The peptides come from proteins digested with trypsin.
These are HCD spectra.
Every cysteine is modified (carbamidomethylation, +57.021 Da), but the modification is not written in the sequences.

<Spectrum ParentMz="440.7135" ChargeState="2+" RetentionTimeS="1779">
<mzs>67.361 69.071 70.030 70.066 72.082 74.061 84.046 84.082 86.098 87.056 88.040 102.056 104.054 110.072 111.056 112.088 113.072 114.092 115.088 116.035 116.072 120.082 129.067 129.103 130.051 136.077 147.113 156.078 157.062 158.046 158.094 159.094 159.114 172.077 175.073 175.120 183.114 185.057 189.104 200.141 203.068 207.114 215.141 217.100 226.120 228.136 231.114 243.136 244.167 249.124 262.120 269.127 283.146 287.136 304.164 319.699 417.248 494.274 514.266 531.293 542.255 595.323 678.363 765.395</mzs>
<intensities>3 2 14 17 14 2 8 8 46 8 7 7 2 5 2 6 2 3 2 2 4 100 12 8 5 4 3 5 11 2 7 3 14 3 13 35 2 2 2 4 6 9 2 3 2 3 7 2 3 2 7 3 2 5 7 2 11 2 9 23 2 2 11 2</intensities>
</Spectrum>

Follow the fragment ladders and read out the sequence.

The precursor ion at m/z 440.7135 carries charge 2+, so its neutral mass is 879.412 Da.

y ions read from the C-terminal end; the starting point is water plus a proton (19.018):
y1 175.120: +156.102 = R
y2 304.164: +129.044 = E
y3 417.248: +113.084 = L/I
y4 531.293: +114.045 = N
y5 678.363: +147.070 = F
y6 765.395: +87.032 = S
Delta (MH+ - last y): 115.02 = D

Answer: the peptide is DSFNLER, with calculated mass 879.409 Da. The ladders do not distinguish L from I.

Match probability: 0.99
Annotation:
m/z 84.046: imm(E-H2O)
m/z 86.098: imm(L/I)
m/z 87.056: imm(N)
m/z 88.040: a1
m/z 102.056: imm(E)
m/z 112.088: imm(R-NH3)
m/z 120.082: imm(F)
m/z 158.094: y1-NH3
m/z 175.073: a2
m/z 175.120: y1
m/z 185.057: b2-H2O
m/z 200.141: internal NL-CO
m/z 203.068: b2
m/z 215.141: internal LE-CO
m/z 228.136: internal NL
m/z 243.136: internal LE
m/z 262.120: internal FN
m/z 287.136: y2-NH3
m/z 304.164: y2
m/z 417.248: y3
m/z 514.266: y4-NH3
m/z 531.293: y4
m/z 678.363: y5
m/z 765.395: y6